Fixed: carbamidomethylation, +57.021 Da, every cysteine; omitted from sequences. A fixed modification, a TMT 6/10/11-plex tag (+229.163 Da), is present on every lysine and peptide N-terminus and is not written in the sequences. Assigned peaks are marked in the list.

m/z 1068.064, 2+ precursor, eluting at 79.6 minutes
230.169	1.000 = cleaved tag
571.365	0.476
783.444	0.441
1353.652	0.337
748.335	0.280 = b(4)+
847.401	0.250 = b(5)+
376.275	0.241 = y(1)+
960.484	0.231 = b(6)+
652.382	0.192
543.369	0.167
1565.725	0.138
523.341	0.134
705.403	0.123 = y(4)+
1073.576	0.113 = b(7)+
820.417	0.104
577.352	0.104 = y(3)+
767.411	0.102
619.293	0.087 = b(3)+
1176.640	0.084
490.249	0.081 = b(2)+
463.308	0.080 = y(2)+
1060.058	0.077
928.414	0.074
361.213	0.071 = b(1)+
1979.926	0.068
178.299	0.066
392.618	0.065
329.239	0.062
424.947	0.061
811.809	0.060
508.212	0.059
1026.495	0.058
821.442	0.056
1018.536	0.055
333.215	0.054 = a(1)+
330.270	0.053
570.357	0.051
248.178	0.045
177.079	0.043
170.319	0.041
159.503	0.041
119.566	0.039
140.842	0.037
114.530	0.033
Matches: {"MEEEVLLLEDQNSK": "99%"}
Modifications: only the fixed ones
Molecular formula: C86[13C]8H157N19[15N]2O32S
Cleavages seen: 11 of 13
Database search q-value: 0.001
Organism: Mus musculus
Residues whose order the peaks leave open: L8-D10

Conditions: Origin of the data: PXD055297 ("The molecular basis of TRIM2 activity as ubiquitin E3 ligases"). The study's record names Homo sapiens and Mus musculus. The protease here was trypsin. Precursors were fragmented using HCD.